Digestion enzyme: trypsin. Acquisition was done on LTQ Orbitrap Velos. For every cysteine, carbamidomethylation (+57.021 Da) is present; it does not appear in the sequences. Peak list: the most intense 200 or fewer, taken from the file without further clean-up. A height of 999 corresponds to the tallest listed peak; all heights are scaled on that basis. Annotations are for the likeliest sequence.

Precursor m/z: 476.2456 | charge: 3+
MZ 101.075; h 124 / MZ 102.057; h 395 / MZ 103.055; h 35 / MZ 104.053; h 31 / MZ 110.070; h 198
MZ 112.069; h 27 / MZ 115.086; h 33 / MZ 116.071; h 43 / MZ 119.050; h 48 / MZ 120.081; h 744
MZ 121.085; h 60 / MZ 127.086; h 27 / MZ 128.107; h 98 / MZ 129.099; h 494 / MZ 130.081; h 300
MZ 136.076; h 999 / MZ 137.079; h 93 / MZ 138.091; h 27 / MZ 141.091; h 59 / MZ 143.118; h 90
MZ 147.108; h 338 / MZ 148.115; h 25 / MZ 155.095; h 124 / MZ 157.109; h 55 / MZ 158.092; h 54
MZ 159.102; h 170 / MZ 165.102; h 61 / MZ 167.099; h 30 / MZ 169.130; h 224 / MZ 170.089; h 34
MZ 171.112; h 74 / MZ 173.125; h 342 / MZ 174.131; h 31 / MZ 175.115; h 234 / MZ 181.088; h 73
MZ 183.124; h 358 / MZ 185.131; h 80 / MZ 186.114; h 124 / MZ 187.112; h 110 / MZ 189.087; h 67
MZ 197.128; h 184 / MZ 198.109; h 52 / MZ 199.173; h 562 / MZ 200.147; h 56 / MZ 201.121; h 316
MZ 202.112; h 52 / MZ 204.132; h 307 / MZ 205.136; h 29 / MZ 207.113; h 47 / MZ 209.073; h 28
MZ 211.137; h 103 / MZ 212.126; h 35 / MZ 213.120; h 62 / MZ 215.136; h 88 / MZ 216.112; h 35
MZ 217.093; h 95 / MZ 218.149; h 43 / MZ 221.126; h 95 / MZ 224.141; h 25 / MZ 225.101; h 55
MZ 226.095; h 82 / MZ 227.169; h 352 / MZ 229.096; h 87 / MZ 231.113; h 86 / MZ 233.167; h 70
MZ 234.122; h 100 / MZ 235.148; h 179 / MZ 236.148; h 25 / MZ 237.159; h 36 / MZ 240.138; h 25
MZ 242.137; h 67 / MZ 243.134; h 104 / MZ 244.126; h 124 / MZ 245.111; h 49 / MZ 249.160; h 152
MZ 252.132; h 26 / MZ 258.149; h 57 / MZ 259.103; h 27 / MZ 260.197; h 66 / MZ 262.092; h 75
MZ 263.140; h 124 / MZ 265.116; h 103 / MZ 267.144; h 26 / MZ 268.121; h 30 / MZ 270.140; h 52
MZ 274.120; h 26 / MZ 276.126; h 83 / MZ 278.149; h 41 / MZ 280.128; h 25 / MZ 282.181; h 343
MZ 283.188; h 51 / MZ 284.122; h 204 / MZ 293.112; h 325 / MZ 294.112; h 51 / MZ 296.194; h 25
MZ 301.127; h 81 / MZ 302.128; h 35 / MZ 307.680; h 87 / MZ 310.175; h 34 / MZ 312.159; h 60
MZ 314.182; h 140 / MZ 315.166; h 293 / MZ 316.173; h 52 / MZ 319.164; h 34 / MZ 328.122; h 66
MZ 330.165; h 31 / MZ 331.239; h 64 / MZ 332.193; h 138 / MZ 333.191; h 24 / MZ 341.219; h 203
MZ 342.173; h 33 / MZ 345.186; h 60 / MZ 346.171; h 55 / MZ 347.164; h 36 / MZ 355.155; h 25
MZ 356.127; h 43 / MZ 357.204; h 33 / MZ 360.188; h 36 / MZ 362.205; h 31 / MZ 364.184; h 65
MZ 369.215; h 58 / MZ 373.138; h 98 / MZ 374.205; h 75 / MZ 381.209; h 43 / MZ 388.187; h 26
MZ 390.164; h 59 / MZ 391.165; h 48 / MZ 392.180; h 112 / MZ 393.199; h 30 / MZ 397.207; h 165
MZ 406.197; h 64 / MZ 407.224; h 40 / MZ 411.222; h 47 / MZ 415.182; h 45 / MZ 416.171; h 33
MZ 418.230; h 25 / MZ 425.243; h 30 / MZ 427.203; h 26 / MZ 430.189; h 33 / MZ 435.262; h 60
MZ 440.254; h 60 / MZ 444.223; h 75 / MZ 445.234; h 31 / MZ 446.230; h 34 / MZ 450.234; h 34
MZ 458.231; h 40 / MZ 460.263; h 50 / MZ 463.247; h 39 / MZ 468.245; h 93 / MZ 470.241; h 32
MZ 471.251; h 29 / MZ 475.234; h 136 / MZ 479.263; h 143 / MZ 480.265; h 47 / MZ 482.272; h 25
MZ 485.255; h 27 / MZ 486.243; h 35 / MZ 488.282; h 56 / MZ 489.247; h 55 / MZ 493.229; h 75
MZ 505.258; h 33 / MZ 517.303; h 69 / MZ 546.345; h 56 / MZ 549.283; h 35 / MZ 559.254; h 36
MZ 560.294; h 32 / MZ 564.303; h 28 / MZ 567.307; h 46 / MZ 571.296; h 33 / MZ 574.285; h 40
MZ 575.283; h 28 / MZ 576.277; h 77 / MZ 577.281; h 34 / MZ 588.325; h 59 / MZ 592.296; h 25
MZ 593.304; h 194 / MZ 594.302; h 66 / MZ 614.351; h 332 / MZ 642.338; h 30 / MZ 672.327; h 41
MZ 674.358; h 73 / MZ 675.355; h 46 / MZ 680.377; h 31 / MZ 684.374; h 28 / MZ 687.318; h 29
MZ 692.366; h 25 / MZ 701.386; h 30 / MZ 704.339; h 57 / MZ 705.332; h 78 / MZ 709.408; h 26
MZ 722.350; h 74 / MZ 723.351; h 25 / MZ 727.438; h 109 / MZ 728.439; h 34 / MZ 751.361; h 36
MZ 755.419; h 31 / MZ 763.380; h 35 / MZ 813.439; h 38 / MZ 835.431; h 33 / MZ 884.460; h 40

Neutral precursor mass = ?
1425.715 Da, found by subtracting 1.00728 from the m/z and multiplying the difference by 3.

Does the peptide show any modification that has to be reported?
No modification to report.

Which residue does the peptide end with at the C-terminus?
Lysine, symbol K.

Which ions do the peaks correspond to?
y(2) +GK	204.132
y(3) +Q	332.193
y(4) +F	479.263
y(4)++	240.138
y(5) +N	593.304
y(6) +E	722.350
y(7) +L	835.431
b(2) +VT	201.121
b(4) +VY	463.247
b(5) +E	592.296
y(3)-H2O	314.182
y(3)-NH3	315.166
y(5)-NH3	576.277
y(6)-H2O	704.339
y(6)-NH3	705.332
b(3)-H2O	282.181
b(5)-H2O	574.285
a(2)	173.125
a(4)	435.262
a(5)	564.303
precursor-H2O+++	470.241
internal TVY	364.184
internal YEL-H2O	388.187
internal VYE	392.180
internal YEL	406.197
internal TVYE	493.229
Imm-F	120.081
Imm-Y	136.076
Imm-F iso1	121.085
Imm-Y iso1	137.079
a(2) iso1	174.131
y(2) iso1	205.136
y(4) iso1	480.265
b(5)-H2O iso1	575.283
y(5)-NH3 iso1	577.281
y(5) iso1	594.302
y(6) iso1	723.351

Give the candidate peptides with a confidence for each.
VTVYELENFQGK
Certainty: 0.99
Not ruled out: none found

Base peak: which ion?
The peak at m/z 136.076 is the ion Imm-Y, which here means the immonium ion of tyrosine.

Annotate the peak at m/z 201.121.
You are looking at b(2) at m/z 201.121, which corresponds to the first 2 residues (VT), charge 1+.

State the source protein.
Beta-crystallin B3 (Crybb3, Q9JJU9), residues 26 to 37.